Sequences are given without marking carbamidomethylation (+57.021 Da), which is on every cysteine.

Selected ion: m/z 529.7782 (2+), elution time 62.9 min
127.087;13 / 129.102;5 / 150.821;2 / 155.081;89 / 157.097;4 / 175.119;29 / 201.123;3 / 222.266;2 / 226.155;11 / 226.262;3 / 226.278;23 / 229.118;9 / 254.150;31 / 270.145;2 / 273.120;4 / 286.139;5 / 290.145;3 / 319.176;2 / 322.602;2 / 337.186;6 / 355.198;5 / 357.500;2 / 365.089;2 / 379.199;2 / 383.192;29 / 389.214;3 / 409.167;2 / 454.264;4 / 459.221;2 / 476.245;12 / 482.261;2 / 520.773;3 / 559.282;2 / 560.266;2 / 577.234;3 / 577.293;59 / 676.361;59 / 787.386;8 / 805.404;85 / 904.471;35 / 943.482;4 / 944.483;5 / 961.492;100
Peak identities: y1+ (175.119); y2+ (290.145); y3+ (389.214); y4+ (476.245); y5+ (577.293); y6+ (676.361); y7+ (805.404); y8+ (904.471); y9+ (961.492); b2+ (155.081); b3+ (254.150); b4+ (383.192); b5+ (482.261); y2-NH3+ (273.120); y4-NH3+ (459.221); y5-H2O+ (559.282); y5-NH3+ (560.266); y7-H2O+ (787.386); y9-H2O+ (943.482); a2+ (127.087); a3+ (226.155); a4+ (355.198); a5+ (454.264); p-H2O++ (520.773); int GV-CO (129.102); int GV (157.097); int VT (201.123); int VE (229.118); int GVE (286.139); y9-H2O+ isotope (944.483)
Sequence: PGVEVTSVDR [secure, 99%]
Modifications: none | Precursor error: +1.4 ppm | Intensity explained: 93% | Bonds covered: 9 of 9 | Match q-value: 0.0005 | Protein: Large ribosomal subunit protein uL4 C-terminal domain-containing protein (CHLRE_09g397697v5, A8J0I0) | Order not fixed by the main ion series: none

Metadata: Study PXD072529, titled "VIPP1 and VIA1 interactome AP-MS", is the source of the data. The study covers Synechocystis sp. PCC 6803 and Chlamydomonas reinhardtii. Experimental condition: extract: co-immunoprecipitation eluate, in-gel trypsin digest. Cleaved with trypsin. The technique used to fragment the peptides was HCD.